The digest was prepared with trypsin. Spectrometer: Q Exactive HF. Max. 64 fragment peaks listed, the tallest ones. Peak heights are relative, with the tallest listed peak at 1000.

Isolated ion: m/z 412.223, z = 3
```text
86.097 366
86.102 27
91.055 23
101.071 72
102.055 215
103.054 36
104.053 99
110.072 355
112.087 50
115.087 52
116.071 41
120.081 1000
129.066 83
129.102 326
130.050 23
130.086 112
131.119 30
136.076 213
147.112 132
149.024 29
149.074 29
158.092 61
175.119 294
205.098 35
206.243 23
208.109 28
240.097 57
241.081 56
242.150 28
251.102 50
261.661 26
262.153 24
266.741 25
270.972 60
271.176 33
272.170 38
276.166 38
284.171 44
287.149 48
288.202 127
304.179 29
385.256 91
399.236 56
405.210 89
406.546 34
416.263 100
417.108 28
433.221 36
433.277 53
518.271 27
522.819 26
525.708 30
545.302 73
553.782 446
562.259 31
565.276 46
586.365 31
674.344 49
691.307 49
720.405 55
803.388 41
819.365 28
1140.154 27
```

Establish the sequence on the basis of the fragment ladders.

Given a precursor m/z of 412.223 and a charge of 3+, the neutral mass equals 1233.647 Da.

Starting from water plus a proton (19.018), the y series reads from the C-terminus:
y1 175.119: +156.101 = R
y2 288.202: +113.083 = L/I
y3 416.263: +128.061 = Q
y4 545.302: +129.039 = E
y5 674.344: +129.042 = E
y6 803.388: +129.044 = E
Interval from the last y ion to the full peptide (MH+): 431.27 = an unresolved gap

These singly charged ions give only part of the sequence: [gap 431.27]EEEQLR. L = Leu or Ile.

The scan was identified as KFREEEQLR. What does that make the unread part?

KFR weighs 431.264, for the gap of 431.27.
Total: 1233.647 Da calculated, 1233.647 Da from the precursor.

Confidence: 0.99
Fragment ions:
- immonium L/I, 86.097
- immonium Q, 101.071
- immonium E, 102.055
- immonium R-NH3, 112.087
- immonium F, 120.081
- y1-NH3, 158.092
- y1, 175.119
- internal QL, 242.150
- y2-NH3, 271.176
- y2, 288.202
- y3-NH3, 399.236
- p-NH3^3, 406.546
- y3, 416.263
- internal FRE, 433.221
- y4, 545.302
- y8^2, 553.782
- internal FREE, 562.259
- y5, 674.344
- y6, 803.388